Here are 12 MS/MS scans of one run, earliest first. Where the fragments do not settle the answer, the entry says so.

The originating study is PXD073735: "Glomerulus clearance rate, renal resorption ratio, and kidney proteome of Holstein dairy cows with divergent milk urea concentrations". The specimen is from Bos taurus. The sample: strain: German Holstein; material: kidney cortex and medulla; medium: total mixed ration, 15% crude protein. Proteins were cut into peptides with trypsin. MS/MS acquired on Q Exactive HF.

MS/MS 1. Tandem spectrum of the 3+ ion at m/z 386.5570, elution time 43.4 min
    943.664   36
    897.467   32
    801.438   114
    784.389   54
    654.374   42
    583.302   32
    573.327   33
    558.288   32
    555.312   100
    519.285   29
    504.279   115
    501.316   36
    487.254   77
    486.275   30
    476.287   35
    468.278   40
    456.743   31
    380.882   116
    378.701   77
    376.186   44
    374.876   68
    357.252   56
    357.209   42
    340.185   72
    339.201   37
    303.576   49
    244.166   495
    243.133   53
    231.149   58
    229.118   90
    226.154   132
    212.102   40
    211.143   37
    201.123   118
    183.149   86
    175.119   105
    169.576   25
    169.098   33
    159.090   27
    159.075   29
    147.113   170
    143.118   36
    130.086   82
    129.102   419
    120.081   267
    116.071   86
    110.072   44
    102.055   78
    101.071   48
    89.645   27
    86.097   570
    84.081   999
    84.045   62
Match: KVEFVSE[-18.0106]LPK
Probability: 65%
Lower-ranked matches: KVEFVS[-18.0106]ELPK - 25%
Too few site-determining ions to place the modification firmly.
Source protein: Acyl-coenzyme A synthetase ACSM1, mitochondrial (ACSM1, Q9BEA2)
Peak annotations for the leading candidate:
84.045	Imm-E-H2O
84.081	Imm-K-NH3
86.097	Imm-L/I
102.055	Imm-E
120.081	Imm-F
129.102	y(1)-H2O
130.086	y(1)-NH3
147.113	y(1)
201.123	internal VE-CO
211.143	b(2)-NH3
226.154	y(2)-H2O
229.118	internal VE
244.166	y(2)
339.201	b(3)-H2O
340.185	b(3)-NH3
357.209	b(3)
357.252	y(3)
376.186	internal VEF
380.882	precursor-NH3 3+
456.743	y(8)-H2O 2+
468.278	y(4)
476.287	a(4)
486.275	b(4)-H2O
487.254	b(4)-NH3
504.279	b(4)
555.312	y(5)
654.374	y(6)
784.389	b(7)-NH3
801.438	y(7)
897.467	b(8)-NH3

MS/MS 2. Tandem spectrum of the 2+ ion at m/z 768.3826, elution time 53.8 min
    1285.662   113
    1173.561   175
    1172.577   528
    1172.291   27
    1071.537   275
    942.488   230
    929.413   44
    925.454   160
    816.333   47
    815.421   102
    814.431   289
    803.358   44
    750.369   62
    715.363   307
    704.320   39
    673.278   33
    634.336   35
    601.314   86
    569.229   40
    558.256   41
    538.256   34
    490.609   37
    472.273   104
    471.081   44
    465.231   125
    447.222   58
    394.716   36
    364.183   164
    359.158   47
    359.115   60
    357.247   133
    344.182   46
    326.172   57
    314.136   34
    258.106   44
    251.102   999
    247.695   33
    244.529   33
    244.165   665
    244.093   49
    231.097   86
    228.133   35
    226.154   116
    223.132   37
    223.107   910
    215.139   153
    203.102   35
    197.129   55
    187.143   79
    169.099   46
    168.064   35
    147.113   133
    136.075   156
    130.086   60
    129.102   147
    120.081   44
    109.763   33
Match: SYLTEQVNQ[+0.9840]DLPK
Probability: 90%
Lower-ranked matches: SYLTEQVN[+0.9840]QDLPK - 10%
Too few site-determining ions to place the modification firmly.
Monoisotopic mass: 1534.7515 Da
Error: -0.6 ppm
Intensity explained: 85%
Order not shown by the fragments: S1-Y2
Peak annotations for the leading candidate:
129.102	y(1)-H2O
130.086	y(1)-NH3
136.075	Imm-Y
147.113	y(1)
187.143	internal LT-CO
197.129	internal LT-H2O
203.102	internal TE-CO
215.139	internal LT
223.107	a(2)
226.154	y(2)-H2O
228.133	internal QV
231.097	internal TE
244.093	internal NQ[+0.9840]
244.165	y(2)
251.102	b(2)
258.106	internal EQ
326.172	internal DLP
344.182	internal LTE
357.247	y(3)
359.158	internal TEQ
364.183	b(3)
447.222	b(4)-H2O
465.231	b(4)
472.273	y(4)
601.314	y(5)
634.336	y(11)-H2O 2+
704.320	b(6)-H2O
715.363	y(6)
814.431	y(7)
925.454	y(8)-NH3
942.488	y(8)
1071.537	y(9)
1172.577	y(10)
1285.662	y(11)

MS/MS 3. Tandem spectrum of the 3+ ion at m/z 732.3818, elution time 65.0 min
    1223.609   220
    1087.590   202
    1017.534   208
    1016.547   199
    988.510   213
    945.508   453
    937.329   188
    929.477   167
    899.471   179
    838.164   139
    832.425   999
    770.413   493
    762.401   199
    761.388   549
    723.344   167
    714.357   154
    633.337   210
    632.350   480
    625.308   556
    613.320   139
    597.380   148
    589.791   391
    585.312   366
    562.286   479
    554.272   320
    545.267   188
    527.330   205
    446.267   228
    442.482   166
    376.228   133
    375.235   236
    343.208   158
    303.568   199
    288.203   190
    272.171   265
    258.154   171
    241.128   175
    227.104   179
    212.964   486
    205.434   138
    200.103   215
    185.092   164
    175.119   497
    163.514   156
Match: TRPPPESPSSAAALAEWASIR with an M+1 precursor
Probability: 99%
Monoisotopic mass: 2193.1178 Da
Intensity explained: 52%
Source protein: Capping protein inhibiting regulator of actin dynamics (CRACD, F1MW73)
Order not shown by the fragments: T1-R2, P3-A11
Peak annotations:
175.119	y(1)
185.092	internal SP
227.104	internal PE
241.128	b(2)-NH3
258.154	b(2)
288.203	y(2)
375.235	y(3)
446.267	y(4)
545.267	b(11)-H2O 2+
554.272	b(11) 2+
589.791	b(12) 2+
625.308	b(13) 2+
632.350	y(5)
761.388	y(6)
832.425	y(7)
945.508	y(8)
1016.547	y(9)
1087.590	y(10)

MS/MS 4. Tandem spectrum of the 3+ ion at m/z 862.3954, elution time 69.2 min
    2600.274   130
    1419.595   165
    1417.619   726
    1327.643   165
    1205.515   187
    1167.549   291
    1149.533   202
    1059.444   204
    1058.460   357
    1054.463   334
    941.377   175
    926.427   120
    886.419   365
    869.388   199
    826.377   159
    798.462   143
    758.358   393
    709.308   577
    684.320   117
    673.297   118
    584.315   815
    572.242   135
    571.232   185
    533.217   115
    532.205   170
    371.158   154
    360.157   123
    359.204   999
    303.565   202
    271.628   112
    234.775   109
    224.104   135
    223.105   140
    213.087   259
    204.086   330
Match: GPSEPGETADLLPDFGDQC[+71.0371]PQPSR with an M+1 precursor
Probability: 90%
Monoisotopic mass: 2583.1547 Da
Intensity explained: 72%
Source protein: Solute carrier family 23 member 3 (SLC23A3, A0AAA9TTJ2)
Order not shown by the fragments: G1-E4, P5-D10, P13-D14, G16-D17, P20-Q21, P22-R24
Peak annotations:
213.087	internal PD
224.104	b(3)-H2O
359.204	y(3)
371.158	b(4)
532.205	internal PDFGD
571.232	internal PGETAD
584.315	y(5)
709.308	y(12) 2+
758.358	y(6)
869.388	y(7)-NH3
886.419	y(7)
941.377	b(10)
1054.463	b(11)
1058.460	y(9)
1149.533	b(12)-H2O
1167.549	b(12)
1205.515	y(10)
1417.619	y(12)

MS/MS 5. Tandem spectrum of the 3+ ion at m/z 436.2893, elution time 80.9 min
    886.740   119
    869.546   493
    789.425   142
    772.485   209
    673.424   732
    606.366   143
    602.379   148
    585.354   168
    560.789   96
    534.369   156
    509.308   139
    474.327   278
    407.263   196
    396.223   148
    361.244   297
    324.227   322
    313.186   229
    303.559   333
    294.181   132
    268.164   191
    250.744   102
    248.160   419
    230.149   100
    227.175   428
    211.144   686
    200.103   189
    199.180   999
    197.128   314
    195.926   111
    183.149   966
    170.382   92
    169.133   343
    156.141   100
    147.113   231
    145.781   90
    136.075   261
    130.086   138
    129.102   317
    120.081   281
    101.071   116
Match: ILPLPVAQLLTK with an M+1 precursor
Probability: 99%
Monoisotopic mass: 1304.8432 Da
Intensity explained: 82%
Source protein: All-trans-retinol 13,14-reductase (RETSAT, E1BDK9)
Order not shown by the fragments: none
Peak annotations:
101.071	Imm-Q
129.102	y(1)-H2O
130.086	y(1)-NH3
147.113	y(1)
169.133	internal PV-CO
183.149	internal LP-CO
197.128	internal PV
199.180	a(2)
200.103	internal AQ
211.144	internal LP
227.175	b(2)
230.149	y(2)-H2O
248.160	y(2)
268.164	internal PVA
313.186	internal AQL
324.227	b(3)
361.244	y(3)
396.223	internal PVAQ
407.263	internal PLPV
474.327	y(4)
509.308	internal PVAQL
534.369	b(5)
585.354	y(5)-NH3
602.379	y(5)
673.424	y(6)
772.485	y(7)
869.546	y(8)

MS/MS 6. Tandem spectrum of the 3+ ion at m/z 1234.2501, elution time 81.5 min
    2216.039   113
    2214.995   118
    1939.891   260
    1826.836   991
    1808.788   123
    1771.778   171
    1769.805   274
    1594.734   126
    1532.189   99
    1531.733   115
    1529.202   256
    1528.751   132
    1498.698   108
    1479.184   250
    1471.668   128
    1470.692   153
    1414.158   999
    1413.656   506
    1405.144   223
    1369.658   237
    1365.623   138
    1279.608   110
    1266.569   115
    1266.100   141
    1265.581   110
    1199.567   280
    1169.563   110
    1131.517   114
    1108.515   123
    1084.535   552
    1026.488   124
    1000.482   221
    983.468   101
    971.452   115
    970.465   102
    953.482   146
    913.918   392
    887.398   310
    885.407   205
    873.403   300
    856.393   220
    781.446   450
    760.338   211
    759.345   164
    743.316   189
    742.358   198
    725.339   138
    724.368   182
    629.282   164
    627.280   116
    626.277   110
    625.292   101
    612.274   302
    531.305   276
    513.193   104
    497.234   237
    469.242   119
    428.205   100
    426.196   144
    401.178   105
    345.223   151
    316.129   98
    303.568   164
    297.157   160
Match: IGGTNAEVMPAQWEFQIGPC[+71.0371]EGIDMGDHLWVAR with an M+2 precursor
Probability: 80%
Lower-ranked matches: IGGTNAEVMPAQWEFQ[+0.9840]IGPC[+71.0371]EGIDMGDHLWVAR with an M+1 precursor - 10%
A deamidated peptide is hard to tell from a heavier isotope of the unmodified one.
Source protein: Glutamine synthetase (GLUL, P15103)
Peak annotations for the leading candidate:
297.157	internal PAQ
316.129	internal WE
345.223	y(3)
426.196	b(5)-NH3
497.234	b(6)-NH3
531.305	y(4)
612.274	internal PAQWE
625.292	b(7)-H2O
626.277	b(7)-NH3
627.280	b(7)-NH3 isotope
724.368	b(8)-H2O
725.339	b(8)-NH3
759.345	internal PAQWEF
781.446	y(6)
856.393	b(9)-NH3
873.403	b(9)
885.407	y(15) 2+
913.918	y(16) 2+
953.482	y(8)
970.465	b(10)
1084.535	y(9)
1169.563	b(12)
1199.567	y(10)
1265.581	y(21) 2+
1369.658	y(12)
1405.144	y(24)-NH3 2+
1413.656	y(24) 2+
1414.158	y(24) 2+ isotope
1479.184	y(25) 2+
1498.698	y(13)
1769.805	y(15)
1808.788	y(16)-H2O
1826.836	y(16)
1939.891	y(17)

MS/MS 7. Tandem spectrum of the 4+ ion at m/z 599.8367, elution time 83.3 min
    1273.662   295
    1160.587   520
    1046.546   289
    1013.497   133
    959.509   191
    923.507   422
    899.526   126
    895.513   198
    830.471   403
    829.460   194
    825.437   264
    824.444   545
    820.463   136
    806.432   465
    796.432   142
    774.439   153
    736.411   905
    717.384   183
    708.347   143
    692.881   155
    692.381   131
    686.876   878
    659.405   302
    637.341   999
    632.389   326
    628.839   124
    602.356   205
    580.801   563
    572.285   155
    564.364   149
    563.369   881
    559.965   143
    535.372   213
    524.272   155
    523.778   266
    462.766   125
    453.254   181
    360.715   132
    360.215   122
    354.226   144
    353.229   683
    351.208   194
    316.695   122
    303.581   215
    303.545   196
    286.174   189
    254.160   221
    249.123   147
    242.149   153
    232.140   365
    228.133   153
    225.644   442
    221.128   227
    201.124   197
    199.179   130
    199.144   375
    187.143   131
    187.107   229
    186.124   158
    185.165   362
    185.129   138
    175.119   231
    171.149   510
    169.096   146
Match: RPVPLC[+71.0371]SVVVINSQ[+0.9840]LDKLEGR with an M+2 precursor
Probability: 90%
Monoisotopic mass: 2393.3101 Da
Intensity explained: 70%
Source protein: Acyl-coenzyme A thioesterase THEM4 (THEM4, A1A4L1)
Order not shown by the fragments: R1-P2, K17-E19
Peak annotations:
169.096	internal SV-H2O
171.149	internal VV-CO
175.119	y(1)
187.107	internal SV
199.144	internal VV
225.644	b(4) 2+
228.133	internal IN
232.140	y(2)
254.160	b(2)
286.174	internal SVV
353.229	b(3)
453.254	b(8)-H2O 2+
523.778	y(9) 2+
535.372	a(5)
563.369	b(5)
572.285	y(10)-NH3 2+
580.801	y(10) 2+
602.356	y(5)
637.341	y(11) 2+
686.876	y(12) 2+
717.384	y(6)
736.411	y(13) 2+
806.432	b(7)-H2O
820.463	y(15)-H2O 2+
824.444	b(7)
829.460	y(15) 2+
830.471	y(7)
895.513	a(8)
923.507	b(8)
959.509	y(8)
1046.546	y(9)
1160.587	y(10)
1273.662	y(11)

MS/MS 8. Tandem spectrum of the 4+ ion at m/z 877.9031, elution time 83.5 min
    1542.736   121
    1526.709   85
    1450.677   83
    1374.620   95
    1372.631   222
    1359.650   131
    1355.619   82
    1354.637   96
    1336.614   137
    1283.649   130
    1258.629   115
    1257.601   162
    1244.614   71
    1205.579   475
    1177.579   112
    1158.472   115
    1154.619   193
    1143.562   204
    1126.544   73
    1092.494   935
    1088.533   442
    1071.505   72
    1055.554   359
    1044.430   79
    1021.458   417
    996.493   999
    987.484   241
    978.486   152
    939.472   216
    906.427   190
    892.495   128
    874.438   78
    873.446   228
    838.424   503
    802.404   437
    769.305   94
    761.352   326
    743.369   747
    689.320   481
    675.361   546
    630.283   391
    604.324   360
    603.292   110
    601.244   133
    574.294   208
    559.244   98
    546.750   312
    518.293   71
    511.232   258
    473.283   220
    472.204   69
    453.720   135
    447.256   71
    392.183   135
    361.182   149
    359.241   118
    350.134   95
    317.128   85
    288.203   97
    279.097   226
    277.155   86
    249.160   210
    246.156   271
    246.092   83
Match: REDSAALYDAIMNAGQEEGIDNFGTYAMNALR with an M+2 precursor
Probability: 90%
Lower-ranked matches: REDSAALYDAIMNAGQ[+0.9840]EEGIDNFGTYAMNALR with an M+1 precursor - 5%
A deamidated peptide is hard to tell from a heavier isotope of the unmodified one.
Monoisotopic mass: 3505.5878 Da
Intensity explained: 67%
Source protein: Dimethylglycine dehydrogenase (DMGDH, F1MDJ6)
Order not shown by the fragments: R1-A5, N13-A14, G15-E18, G19-I20, L31-R32
Peak annotations for the leading candidate:
246.092	internal MN
249.160	internal LY-CO
277.155	internal LY
279.097	internal YD
288.203	y(2)
317.128	internal MNA
350.134	internal YDA
359.241	y(3)
392.183	internal LYD
453.720	b(8) 2+
473.283	y(4)
511.232	b(9) 2+
546.750	b(10) 2+
559.244	b(5)
603.292	b(11) 2+
604.324	y(5)
630.283	b(6)
675.361	y(6)
743.369	b(7)
761.352	b(14) 2+
838.424	y(7)
906.427	b(8)
939.472	y(8)
978.486	y(9)-H2O
996.493	y(9)
1021.458	b(9)
1092.494	b(10)
1126.544	y(10)-NH3
1143.562	y(10)
1177.579	a(11)
1205.579	b(11)
1257.601	y(11)
1336.614	b(12)
1372.631	y(12)
1542.736	y(14)

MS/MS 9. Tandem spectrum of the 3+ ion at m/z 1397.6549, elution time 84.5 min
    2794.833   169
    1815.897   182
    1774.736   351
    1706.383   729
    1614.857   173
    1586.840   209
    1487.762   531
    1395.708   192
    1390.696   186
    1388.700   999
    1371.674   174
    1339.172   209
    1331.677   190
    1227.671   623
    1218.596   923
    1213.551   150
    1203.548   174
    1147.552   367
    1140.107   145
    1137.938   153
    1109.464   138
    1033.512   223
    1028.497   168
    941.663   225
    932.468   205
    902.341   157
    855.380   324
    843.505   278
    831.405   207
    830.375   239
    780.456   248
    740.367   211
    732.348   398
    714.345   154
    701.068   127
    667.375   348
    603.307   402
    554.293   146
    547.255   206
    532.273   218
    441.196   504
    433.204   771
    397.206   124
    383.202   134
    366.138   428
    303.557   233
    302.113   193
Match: WDLPEVDPETM[+15.9949]QTSEPWVFAGGDVVGIANTTVEAVNDGK with an M+1 precursor
Probability: 85%
Lower-ranked matches: something unlisted - 15%
Monoisotopic mass: 4188.9474 Da
Intensity explained: 56%
Source protein: Dihydropyrimidine dehydrogenase [NADP(+)] (DPYD, Q28007)
Order not shown by the fragments: W1-D2, L3-V6, P8-E15, P16-A20, G21-D23, N36-K39
Peak annotations:
302.113	b(2)
433.204	y(4)
441.196	internal PEVD
532.273	y(5)
603.307	y(6)
714.345	y(7)-H2O
732.348	y(7)
740.367	b(6)
831.405	y(8)
855.380	b(7)
932.468	y(9)
1033.512	y(10)
1147.552	y(11)
1218.596	y(12)
1331.677	y(13)
1371.674	y(14)-NH3
1388.700	y(14)
1487.762	y(15)
1586.840	y(16)
1774.736	b(15)
1815.897	y(19)

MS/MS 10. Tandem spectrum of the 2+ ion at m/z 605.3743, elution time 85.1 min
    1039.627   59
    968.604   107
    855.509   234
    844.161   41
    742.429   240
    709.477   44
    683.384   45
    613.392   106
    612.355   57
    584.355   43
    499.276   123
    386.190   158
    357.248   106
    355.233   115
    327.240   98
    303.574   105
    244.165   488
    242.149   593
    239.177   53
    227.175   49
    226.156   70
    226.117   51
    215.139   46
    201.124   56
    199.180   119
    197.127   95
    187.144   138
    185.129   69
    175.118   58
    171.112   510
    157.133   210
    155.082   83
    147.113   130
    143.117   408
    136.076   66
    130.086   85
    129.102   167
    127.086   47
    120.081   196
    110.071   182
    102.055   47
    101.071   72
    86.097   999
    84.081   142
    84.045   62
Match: GLALLEE[+14.0157]LLPK
Probability: 85%
Lower-ranked matches: something unlisted - 15%
Monoisotopic mass: 1208.7380 Da
Error: -3.3 ppm
Intensity explained: 79%
Source protein: Mitochondrial fission 1 protein (FIS1, Q3T0I5)
Order not shown by the fragments: G1-L2, E7-L8
Peak annotations:
84.045	Imm-E-H2O
84.081	Imm-K-NH3
86.097	Imm-L/I
102.055	Imm-E
129.102	y(1)-H2O
130.086	y(1)-NH3
143.117	a(2)
147.113	y(1)
157.133	internal LA-CO
171.112	b(2)
185.129	internal LA
199.180	internal LL-CO
226.156	y(2)-H2O
227.175	internal LL
242.149	b(3)
244.165	y(2)
327.240	a(4)
355.233	b(4)
357.248	y(3)
386.190	internal LEE[+14.0157]
499.276	internal LLEE[+14.0157]
613.392	y(5)
742.429	y(6)
855.509	y(7)
968.604	y(8)
1039.627	y(9)

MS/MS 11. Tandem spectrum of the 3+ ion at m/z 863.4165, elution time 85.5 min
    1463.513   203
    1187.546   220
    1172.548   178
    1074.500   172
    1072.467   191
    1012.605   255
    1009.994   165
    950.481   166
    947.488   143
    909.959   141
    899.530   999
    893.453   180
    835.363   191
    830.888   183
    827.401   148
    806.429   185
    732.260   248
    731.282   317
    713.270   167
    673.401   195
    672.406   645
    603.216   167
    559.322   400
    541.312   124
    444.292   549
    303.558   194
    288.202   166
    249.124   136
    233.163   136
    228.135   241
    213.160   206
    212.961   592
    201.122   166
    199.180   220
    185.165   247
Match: EEGSEQAPM[+15.9949]NEDELINLIDGVLR with an M+1 precursor
Probability: 80%
Lower-ranked matches: EEGSEQAPM[+15.9949]N[+0.9840]EDELINLIDGVLR - 5%; something unlisted - 15%
A deamidated peptide is hard to tell from a heavier isotope of the unmodified one.
Source protein: Multiple coagulation factor deficiency 2, ER cargo receptor complex subunit (MCFD2, A0A3Q1MFL2)
Peak annotations for the leading candidate:
185.165	internal VL-CO
213.160	internal VL
228.135	internal IN
288.202	y(2)
444.292	y(4)
541.312	y(5)-H2O
559.322	y(5)
672.406	y(6)
713.270	b(7)-H2O
731.282	b(7)
899.530	y(8)
1012.605	y(9)

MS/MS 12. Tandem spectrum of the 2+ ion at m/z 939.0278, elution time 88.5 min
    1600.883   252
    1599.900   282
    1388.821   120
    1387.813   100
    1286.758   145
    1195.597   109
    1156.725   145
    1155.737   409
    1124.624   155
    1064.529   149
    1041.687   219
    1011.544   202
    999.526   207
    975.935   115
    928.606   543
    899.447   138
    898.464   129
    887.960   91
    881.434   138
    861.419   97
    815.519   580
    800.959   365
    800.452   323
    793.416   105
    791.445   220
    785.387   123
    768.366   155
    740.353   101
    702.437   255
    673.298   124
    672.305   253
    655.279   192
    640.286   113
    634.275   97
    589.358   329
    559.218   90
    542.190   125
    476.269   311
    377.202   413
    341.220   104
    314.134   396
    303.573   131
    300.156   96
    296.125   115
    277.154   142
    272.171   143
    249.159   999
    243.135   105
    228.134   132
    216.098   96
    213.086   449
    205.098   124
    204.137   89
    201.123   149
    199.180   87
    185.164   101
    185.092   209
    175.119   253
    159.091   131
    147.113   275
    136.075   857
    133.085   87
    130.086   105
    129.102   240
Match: YIPDTMNLILLLVTEK with an M+1 precursor
Probability: 99%
Monoisotopic mass: 1875.0427 Da
Intensity explained: 69%
Source protein: Leucine-rich PPR motif-containing protein, mitochondrial (LRPPRC, A0AAA9SR44)
Order not shown by the fragments: Y1-I2, P3-D4
Peak annotations:
129.102	y(1)-H2O
130.086	y(1)-NH3
136.075	Imm-Y
147.113	y(1)
185.092	internal PD-CO
201.123	internal VT
213.086	internal PD
228.134	internal NL
249.159	a(2)
277.154	b(2)
296.125	internal PDT-H2O
314.134	internal PDT
341.220	internal NLI
377.202	y(3)
476.269	y(4)
559.218	internal PDTMN
589.358	y(5)
672.305	internal PDTMNL
702.437	y(6)
791.445	y(14)-H2O 2+
800.452	y(14) 2+
800.959	y(14) 2+ isotope
815.519	y(7)
928.606	y(8)
1041.687	y(9)
1155.737	y(10)
1286.758	y(11)
1387.813	y(12)
1388.821	y(12) isotope
1599.900	y(14)
1600.883	b(14)